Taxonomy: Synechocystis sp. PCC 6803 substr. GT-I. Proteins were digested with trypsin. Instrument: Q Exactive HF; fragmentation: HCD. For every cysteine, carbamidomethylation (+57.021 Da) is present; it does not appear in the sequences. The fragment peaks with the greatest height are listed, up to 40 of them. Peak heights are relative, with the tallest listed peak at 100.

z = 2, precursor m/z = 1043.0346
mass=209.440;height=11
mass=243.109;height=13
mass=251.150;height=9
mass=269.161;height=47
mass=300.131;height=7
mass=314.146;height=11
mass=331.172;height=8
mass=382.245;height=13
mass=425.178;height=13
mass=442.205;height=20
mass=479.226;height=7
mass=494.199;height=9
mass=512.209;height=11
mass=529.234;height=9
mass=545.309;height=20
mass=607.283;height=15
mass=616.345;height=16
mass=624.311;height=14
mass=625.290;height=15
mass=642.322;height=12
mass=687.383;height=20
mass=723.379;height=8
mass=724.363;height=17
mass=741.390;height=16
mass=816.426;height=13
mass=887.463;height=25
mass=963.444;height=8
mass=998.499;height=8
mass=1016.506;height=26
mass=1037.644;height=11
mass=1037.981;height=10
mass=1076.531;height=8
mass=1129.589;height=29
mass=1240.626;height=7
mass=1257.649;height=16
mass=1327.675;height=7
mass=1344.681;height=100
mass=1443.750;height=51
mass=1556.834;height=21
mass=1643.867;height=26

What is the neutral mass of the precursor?
2084.055 Da, from (m/z − 1.00728) × 2.

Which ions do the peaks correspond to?
| m/z | ion |
|---|---|
| 269.161 | y2 +HL |
| 382.245 | y3 +L |
| 545.309 | y4 +Y |
| 616.345 | y5 +A |
| 687.383 | y6 +A |
| 816.426 | y7 +E |
| 887.463 | y8 +A |
| 1016.506 | y9 +E |
| 1129.589 | y10 +L |
| 1257.649 | y11 +Q |
| 1344.681 | y12 +S |
| 1443.750 | y13 +V |
| 1556.834 | y14 +L |
| 1643.867 | y15 +S |
| 314.146 | b4 |
| 442.205 | b5 +Q |
| 529.234 | b6 +S |
| 642.322 | b7 +L |
| 741.390 | b8 +V |
| 251.150 | y2-H2O |
| 998.499 | y9-H2O |
| 1240.626 | y11-NH3 |
| 425.178 | b5-NH3 |
| 512.209 | b6-NH3 |
| 624.311 | b7-H2O |
| 625.290 | b7-NH3 |
| 723.379 | b8-H2O |
| 724.363 | b8-NH3 |
| 243.109 | int. NQ |
| 300.131 | int. GNQ |

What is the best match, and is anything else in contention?
AAGNQSLVSQLEAEAAYLHL, 99%

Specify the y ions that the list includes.
y2, y3, y4, y5, y6, y7, y8, y9, y10, y11, y12, y13, y14 and y15.